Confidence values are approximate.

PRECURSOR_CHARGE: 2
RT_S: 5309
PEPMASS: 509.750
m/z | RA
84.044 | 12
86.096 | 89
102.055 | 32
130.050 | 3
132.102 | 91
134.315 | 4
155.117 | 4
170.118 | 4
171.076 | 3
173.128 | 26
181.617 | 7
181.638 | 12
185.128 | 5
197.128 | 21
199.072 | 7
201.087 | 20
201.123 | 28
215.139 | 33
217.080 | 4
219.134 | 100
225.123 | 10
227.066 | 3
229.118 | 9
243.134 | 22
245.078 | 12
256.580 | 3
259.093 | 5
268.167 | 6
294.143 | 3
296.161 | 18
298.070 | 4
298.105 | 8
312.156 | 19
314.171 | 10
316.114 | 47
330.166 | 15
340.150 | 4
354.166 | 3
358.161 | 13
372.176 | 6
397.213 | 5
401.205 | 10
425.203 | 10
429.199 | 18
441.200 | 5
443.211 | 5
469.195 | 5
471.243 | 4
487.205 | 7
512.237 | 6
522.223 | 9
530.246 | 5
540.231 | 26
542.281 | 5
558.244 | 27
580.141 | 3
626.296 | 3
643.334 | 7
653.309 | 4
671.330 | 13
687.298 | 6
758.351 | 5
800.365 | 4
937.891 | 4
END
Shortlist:
  ELAEDIESL - confident, 99%
Modifications: none; Calculated monoisotopic mass: 1017.4866 Da; Matched intensity: 78%; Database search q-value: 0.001; Termini: one end was not made by the enzyme; Order not shown by the fragments: E1-L2
Ions assigned: imm. E-H2O at 84.044; imm. L/I at 86.096; a1+ at 102.055; y1+ at 132.102; internal LA at 185.128; internal ES-H2O at 199.072; internal AE at 201.087; y2-H2O+ at 201.123; a2+ at 215.139; internal ES at 217.080; y2+ at 219.134; b2-H2O+ at 225.123; internal ED-H2O at 227.066; internal DI at 229.118; b2+ at 243.134; internal ED at 245.078; b3-H2O+ at 296.161; internal AED-H2O at 298.105; b3+ at 314.171; internal AED at 316.114; y3-H2O+ at 330.166; internal EDI-H2O at 340.150; internal EDI at 358.161; b4-H2O+ at 425.203; internal LAED at 429.199; b4+ at 443.211; internal EDIE at 487.205; a5+ at 530.246; b5-H2O+ at 540.231; b5+ at 558.244; a6+ at 643.334; b6-H2O+ at 653.309; b6+ at 671.330; y7-H2O+ at 758.351; b7+ at 800.365

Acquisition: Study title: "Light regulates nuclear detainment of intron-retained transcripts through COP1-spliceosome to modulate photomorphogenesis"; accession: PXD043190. The biological material was derived from Arabidopsis thaliana. Conditions of this sample: genotype: DCS1 overexpression (YFP tag); treatment: immunoprecipitation bait DCS1 (YFP tag). The protease here was trypsin. Instrument used: Orbitrap Fusion. Fragmentation used: HCD.